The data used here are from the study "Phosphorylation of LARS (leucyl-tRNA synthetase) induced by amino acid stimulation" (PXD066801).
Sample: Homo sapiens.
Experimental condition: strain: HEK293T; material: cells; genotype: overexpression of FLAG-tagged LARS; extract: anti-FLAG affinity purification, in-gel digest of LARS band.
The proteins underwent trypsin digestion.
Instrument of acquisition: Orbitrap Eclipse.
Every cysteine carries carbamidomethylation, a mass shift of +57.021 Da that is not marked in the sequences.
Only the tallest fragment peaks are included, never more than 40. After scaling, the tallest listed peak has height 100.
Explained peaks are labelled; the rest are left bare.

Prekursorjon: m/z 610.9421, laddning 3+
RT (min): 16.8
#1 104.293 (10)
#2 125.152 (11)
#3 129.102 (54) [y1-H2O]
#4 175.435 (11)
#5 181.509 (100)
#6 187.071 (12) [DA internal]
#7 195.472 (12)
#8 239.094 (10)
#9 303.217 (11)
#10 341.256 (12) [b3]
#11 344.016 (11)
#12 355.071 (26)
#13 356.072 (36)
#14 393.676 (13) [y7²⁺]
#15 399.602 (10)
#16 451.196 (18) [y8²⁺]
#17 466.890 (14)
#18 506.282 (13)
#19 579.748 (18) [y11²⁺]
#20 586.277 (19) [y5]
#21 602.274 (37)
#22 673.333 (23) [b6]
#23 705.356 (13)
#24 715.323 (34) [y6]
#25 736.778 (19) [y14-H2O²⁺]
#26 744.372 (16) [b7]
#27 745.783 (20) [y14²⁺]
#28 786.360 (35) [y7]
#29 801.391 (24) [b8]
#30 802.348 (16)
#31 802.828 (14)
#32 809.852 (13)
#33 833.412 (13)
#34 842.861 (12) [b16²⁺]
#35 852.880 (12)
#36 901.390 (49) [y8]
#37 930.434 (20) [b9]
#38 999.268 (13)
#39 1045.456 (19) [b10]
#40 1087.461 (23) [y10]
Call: KVLCGDAGEDAECHAAK
Conf.: firm
Modified residues: only the fixed ones
Molecular formula: C73H119N23O28S2
Theoretical neutral mass: 1829.8036 Da
Share of listed intensity explained: 52%
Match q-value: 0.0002
Protein: Importin-8 (IPO8, O15397)
Location: 724-740
Taxon: Homo sapiens
Observed mass: 1829.804 Da